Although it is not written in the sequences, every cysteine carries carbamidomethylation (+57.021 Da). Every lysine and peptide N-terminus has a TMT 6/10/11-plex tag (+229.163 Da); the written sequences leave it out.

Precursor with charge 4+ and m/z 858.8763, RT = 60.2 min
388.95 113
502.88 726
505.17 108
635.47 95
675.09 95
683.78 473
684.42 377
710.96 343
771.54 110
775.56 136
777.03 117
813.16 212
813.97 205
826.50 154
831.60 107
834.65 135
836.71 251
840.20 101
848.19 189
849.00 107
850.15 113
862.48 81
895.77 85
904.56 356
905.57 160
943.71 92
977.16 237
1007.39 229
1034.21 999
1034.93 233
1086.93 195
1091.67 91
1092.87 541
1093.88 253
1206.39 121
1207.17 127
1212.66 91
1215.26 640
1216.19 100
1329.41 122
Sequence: CDRDLDCSDGSDEEECRIEPCTQK, probability 0.99
Modified residues: only the fixed ones
Molecular formula: C128[13C]8H220N38[15N]2O55S4
Theoretical neutral mass: 3431.4740 Da
Precursor mass error: +0.6 ppm
Matched intensity: 58%
Cleavages seen: 13 of 23
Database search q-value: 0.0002
Source protein: CD320 antigen (CD320, Q9NPF0)
Protein positions: 74-97
Stretches of unproven order: C1-D2, R3-D4, L5-D6, C7-S8, G10-D12, I18-E19, P20-C21, T22-K24
Labelled peaks: b4^2 = 388.95 | b6^2 = 502.88 | b2 = 505.17 | b9^2 = 683.78 | y9^2 = 710.96 | y10^2 = 775.56 | b17^3 = 777.03 | b12^2 = 813.16 | y11^2 = 840.20 | y5 = 862.48 | y12^2 = 904.56 | b21^3 = 943.71 | y22^3 or b22^3 = 977.16 | y15^2 = 1034.21 | b16^2 = 1086.93 | y16^2 = 1091.67 | b18-H2O^2 = 1212.66 | y18^2 = 1215.26 | y20^2 = 1329.41

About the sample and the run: Sample organism: Homo sapiens. The sample was digested using trypsin. The measurements used Orbitrap Fusion Lumos as the mass spectrometer and CID for fragmentation. Fragment m/z values are accurate only to about 0.5.